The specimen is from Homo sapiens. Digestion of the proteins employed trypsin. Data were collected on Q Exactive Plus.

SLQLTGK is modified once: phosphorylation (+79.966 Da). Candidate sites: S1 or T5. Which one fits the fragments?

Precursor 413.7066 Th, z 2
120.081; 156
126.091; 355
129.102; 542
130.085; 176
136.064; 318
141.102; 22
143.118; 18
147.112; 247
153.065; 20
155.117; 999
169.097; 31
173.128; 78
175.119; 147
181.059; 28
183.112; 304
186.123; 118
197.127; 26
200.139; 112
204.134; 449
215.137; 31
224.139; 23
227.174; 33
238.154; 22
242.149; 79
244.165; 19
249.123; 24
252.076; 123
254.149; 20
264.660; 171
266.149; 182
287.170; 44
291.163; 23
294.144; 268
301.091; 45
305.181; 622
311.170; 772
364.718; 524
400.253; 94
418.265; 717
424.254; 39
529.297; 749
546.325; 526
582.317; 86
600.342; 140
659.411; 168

Checked against y3 at 305.181, y4 at 418.265 and y5 at 546.325: S1 fits, no fit for T5. Result: site S1, S(+79.97)LQLTGK.

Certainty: 0.99
Assigned peaks:
147.112: y1
204.134: y2
305.181: y3
418.265: y4
546.325: y5
659.411: y6
129.102: y1-H2O
130.085: y1-NH3
186.123: y2-H2O
287.170: y3-H2O
400.253: y4-H2O
529.297: y5-NH3
264.660: y5-H2O²⁺
183.112: b2-H3PO4
311.170: b3-H3PO4
424.254: b4-H3PO4
364.718: precursor-H3PO4²⁺
197.127: int LT-H2O
215.137: int LT
242.149: int LQ